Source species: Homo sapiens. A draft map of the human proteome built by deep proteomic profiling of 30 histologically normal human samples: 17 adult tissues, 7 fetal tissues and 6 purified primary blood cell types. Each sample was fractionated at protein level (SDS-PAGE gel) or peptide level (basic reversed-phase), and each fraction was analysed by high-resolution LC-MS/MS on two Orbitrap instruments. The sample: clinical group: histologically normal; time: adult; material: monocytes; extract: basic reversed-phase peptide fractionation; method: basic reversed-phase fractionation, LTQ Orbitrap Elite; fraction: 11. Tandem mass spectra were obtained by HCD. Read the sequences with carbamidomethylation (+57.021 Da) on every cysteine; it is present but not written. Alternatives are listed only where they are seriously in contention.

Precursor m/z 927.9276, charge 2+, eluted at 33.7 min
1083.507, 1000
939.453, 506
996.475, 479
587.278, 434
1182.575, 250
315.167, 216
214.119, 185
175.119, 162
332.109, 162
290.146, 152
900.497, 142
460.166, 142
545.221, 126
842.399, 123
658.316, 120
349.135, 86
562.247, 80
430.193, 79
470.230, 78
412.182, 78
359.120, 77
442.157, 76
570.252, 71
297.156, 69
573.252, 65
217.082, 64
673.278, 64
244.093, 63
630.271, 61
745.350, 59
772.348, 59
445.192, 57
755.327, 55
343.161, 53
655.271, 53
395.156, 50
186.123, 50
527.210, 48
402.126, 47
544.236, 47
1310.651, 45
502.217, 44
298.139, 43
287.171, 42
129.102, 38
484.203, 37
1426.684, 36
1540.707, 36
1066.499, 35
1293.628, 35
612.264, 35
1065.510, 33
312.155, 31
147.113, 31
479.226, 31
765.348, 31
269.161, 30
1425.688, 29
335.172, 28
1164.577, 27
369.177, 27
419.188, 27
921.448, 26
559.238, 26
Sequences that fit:
1. [+43.0058]-GLTDDQVSGPPSAPAEDR: 0.99
Modifications: carbamylation on the N-terminus
Monoisotopic mass: 1853.8391 Da
Mass error: +0.8 ppm
Source protein: Protein TFG (TFG, Q92734)
Position in protein: 186-203
Taxon: Homo sapiens
Order not shown by the fragments: G1-L2, P14-A15
Identified fragments:
1083.507, 1000 y11+
939.453, 506 y9+
996.475, 479 y10+
587.278, 434 y5+
1182.575, 250 y12+
315.167, 216 b3+
214.119, 185 b2+
175.119, 162 y1+
332.109, 162 TDD internal
290.146, 152 y2+
900.497, 142 n/a
460.166, 142 TDDQ internal
545.221, 126 b5+
842.399, 123 y8+
658.316, 120 y6+
349.135, 86 n/a
562.247, 80 n/a
430.193, 79 b4+
470.230, 78 y9++
412.182, 78 b4-H2O+
359.120, 77 DDQ internal
442.157, 76 n/a
570.252, 71 y5-NH3+
297.156, 69 b3-H2O+
573.252, 65 n/a
217.082, 64 TD internal
673.278, 64 b6+
244.093, 63 DQ internal
630.271, 61 n/a
745.350, 59 y7+
772.348, 59 b7+
445.192, 57 LTDD internal
755.327, 55 b7-NH3+
343.161, 53 DQV internal
655.271, 53 b6-H2O+
395.156, 50 n/a
186.123, 50 a2+
527.210, 48 b5-H2O+
402.126, 47 n/a
544.236, 47 n/a
1310.651, 45 n/a
502.217, 44 n/a
298.139, 43 PAE internal
287.171, 42 a3+
129.102, 38 n/a
484.203, 37 n/a
1426.684, 36 n/a
1540.707, 36 n/a
1066.499, 35 n/a
1293.628, 35 n/a
612.264, 35 n/a
1065.510, 33 n/a
312.155, 31 n/a
147.113, 31 n/a
479.226, 31 n/a
765.348, 31 n/a
269.161, 30 n/a
1425.688, 29 n/a
335.172, 28 n/a
1164.577, 27 n/a
369.177, 27 APAE internal
419.188, 27 y3+
921.448, 26 y9-H2O+
559.238, 26 n/a